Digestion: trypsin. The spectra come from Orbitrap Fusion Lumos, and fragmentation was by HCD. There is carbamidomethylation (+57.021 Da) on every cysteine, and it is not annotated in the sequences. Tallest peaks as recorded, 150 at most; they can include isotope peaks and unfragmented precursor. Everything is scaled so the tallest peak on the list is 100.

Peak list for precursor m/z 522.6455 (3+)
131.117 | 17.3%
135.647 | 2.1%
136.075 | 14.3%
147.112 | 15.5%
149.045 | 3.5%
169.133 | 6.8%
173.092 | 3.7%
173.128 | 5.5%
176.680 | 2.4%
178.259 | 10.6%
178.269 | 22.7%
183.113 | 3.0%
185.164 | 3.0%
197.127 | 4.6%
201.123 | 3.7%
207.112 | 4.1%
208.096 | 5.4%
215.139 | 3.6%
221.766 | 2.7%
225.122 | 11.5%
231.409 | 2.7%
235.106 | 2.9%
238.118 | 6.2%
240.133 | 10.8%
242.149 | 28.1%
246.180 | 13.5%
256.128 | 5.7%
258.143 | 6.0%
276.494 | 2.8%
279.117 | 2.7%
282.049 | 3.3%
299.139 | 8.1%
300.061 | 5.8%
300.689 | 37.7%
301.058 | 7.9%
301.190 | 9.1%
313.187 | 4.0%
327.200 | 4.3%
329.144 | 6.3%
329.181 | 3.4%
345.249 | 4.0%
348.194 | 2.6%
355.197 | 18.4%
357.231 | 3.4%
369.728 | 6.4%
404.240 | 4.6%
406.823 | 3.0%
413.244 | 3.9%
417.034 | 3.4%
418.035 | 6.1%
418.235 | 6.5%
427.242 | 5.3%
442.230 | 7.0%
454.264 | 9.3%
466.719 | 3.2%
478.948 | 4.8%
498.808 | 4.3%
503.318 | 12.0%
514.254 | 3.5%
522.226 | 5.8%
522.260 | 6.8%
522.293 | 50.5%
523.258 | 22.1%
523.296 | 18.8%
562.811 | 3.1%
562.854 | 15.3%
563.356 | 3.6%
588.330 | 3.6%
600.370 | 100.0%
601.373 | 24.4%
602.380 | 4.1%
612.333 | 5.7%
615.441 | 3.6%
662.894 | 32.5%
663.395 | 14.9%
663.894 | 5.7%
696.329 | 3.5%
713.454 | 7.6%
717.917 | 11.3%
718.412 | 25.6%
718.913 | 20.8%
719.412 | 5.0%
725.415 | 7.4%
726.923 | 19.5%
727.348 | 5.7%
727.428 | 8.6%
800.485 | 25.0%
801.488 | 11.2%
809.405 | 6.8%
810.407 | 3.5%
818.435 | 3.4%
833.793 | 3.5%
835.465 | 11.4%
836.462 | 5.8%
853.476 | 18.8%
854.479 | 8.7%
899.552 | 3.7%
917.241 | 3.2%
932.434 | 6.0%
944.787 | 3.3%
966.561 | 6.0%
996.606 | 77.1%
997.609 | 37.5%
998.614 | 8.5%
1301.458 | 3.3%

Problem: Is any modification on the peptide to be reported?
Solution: No, there is none to report.

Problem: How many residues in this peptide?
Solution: The peptide has 15 residues.

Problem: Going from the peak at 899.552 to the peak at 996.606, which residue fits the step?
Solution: Gap of 97.054 observed, consistent with residue mass 97.053 for proline (P).

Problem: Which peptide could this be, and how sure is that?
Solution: IQAEKPVSIPSAVVK (very high, 99%)

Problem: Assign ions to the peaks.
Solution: 147.112 (y(1)), 246.180 (y(2)), 345.249 (y(3)), 173.128 (y(3)^2), 503.318 (y(5)), 600.370 (y(6)), 300.689 (y(6)^2), 713.454 (y(7)), 357.231 (y(7)^2), 800.485 (y(8)), 899.552 (y(9)), 996.606 (y(10)), 498.808 (y(10)^2), 562.854 (y(11)^2), 662.894 (y(13)^2), 726.923 (y(14)^2), 242.149 (b(2)), 313.187 (b(3)), 442.230 (b(4)), 853.476 (b(8)), 427.242 (b(8)^2), 966.561 (b(9)), 717.917 (y(14)-18^2), 718.412 (y(14)-17^2), 225.122 (b(2)-17), 835.465 (b(8)-18), 418.235 (b(8)-18^2), 169.133 (internal PV-28), 183.113 (internal SI-18), 197.127 (internal PV), 201.123 (internal SI), 238.118 (internal PSA-18), 240.133 (internal EK-18), 256.128 (internal PSA), 258.143 (internal EK), 329.144 (internal QAE), 329.181 (internal AEK), 355.197 (internal EKP), 454.264 (internal EKPV), 301.190 (y(6)^2 iso1), 563.356 (y(11)^2 iso1), 601.373 (y(6) iso1), 602.380 (y(6) iso2), 663.395 (y(13)^2 iso1), 663.894 (y(13)^2 iso2), 718.913 (y(14)-17^2 iso1), 719.412 (y(14)-17^2 iso2), 727.428 (y(14)^2 iso1), 801.488 (y(8) iso1), 836.462 (b(8)-18 iso1), 854.479 (b(8) iso1), 997.609 (y(10) iso1), 998.614 (y(10) iso2)

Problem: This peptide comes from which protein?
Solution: Reticulon (RTN3, A0A2I3LIZ9, Papio anubis), residues 519 to 533.

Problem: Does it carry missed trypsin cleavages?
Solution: The peptide contains none.

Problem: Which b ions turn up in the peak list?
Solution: b2, b3, b4, b8 and b9.

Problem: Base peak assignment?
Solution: The ion y(6) accounts for m/z 600.370: the last 6 residues (PSAVVK), charge 1+.